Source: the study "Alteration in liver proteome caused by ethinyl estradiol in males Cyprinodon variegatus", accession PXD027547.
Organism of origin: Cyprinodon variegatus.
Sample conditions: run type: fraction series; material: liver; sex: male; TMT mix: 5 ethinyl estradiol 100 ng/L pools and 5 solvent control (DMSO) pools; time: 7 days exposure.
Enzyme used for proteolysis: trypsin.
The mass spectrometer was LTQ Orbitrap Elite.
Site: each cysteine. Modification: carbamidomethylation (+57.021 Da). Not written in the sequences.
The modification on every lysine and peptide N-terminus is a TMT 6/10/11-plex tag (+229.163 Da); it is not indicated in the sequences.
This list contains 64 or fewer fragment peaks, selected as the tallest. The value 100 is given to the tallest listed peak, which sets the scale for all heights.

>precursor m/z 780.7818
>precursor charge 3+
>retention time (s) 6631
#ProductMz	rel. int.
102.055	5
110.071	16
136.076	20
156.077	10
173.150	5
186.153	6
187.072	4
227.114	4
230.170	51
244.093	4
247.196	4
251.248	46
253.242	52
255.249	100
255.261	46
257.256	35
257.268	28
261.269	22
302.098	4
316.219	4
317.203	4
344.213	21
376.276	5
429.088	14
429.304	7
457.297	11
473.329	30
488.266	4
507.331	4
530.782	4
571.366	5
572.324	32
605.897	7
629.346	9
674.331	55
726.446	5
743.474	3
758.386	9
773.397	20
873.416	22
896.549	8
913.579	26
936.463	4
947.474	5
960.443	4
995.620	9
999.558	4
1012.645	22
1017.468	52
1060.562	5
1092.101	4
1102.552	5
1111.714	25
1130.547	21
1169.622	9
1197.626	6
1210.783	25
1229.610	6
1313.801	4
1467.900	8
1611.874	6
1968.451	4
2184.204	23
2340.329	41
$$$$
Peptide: NLDGEDSGIVVVGINRPK - almost certain, 99%
PTMs: only the fixed ones | Monoisotopic mass: 2339.3215 Da | Share of listed intensity explained: 44% | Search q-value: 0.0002 | Organism: Cyprinodon variegatus | Precursor neutral mass: 2339.324 Da | Order not fixed by the main ion series: G13-I14, N15-R16
Ions assigned: 102.055 Imm-E, 230.170 intact tag, 302.098 int(DGE), 316.219 a(1), 344.213 b(1), 376.276 y(1), 429.304 a(2), 457.297 b(2), 473.329 y(2), 572.324 b(3), 605.897 y(9)++, 629.346 b(4), 726.446 y(4)-NH3, 743.474 y(4), 758.386 b(5), 873.416 b(6), 896.549 y(6)-NH3, 913.579 y(6), 960.443 b(7), 995.620 y(7)-NH3, 1012.645 y(7), 1017.468 b(8), 1102.552 a(9), 1111.714 y(8), 1130.547 b(9), 1210.783 y(9), 1229.610 b(10), 2340.329 parent